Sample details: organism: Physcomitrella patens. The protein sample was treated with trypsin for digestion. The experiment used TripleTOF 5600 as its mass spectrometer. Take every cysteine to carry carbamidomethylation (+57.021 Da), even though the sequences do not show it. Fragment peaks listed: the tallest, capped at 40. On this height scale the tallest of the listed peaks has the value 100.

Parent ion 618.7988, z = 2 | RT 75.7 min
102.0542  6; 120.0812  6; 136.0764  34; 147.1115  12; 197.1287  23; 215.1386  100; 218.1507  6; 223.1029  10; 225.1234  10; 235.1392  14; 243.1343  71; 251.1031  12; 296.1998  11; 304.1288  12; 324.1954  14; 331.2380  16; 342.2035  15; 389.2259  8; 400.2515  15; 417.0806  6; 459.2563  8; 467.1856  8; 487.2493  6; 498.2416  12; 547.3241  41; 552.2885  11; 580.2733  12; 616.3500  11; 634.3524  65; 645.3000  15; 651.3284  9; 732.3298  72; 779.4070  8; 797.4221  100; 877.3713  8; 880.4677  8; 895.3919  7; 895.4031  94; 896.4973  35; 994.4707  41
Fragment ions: 102.05 [a1]; 120.08 [Imm-F]; 136.08 [Imm-Y]; 147.11 [y1]; 215.14 [a2]; 218.15 [y2]; 225.12 [b2-H2O]; 243.13 [b2]; 251.10 [YS internal]; 324.20 [b3-H2O]; 331.24 [y3]; 342.20 [b3]; 400.25 [y4-H3PO4]; 487.25 [b4-H2O]; 498.24 [y4]; 547.32 [y5-H3PO4]; 634.35 [y6-H3PO4]; 645.30 [y5]; 732.33 [y6]; 797.42 [y7-H3PO4]; 877.37 [y7-H2O]; 895.39 [y7]; 896.50 [y8-H3PO4]; 994.47 [y8]
Putative IDs:
  ELVYSFS[+79.9663]LAK | 99%
Formula: C55H86N11O19P
Monoisotopic mass: 1235.5839 Da
Mass error: -0.7 ppm
Intensity explained: 74%
Cleavages seen: 8 of 9
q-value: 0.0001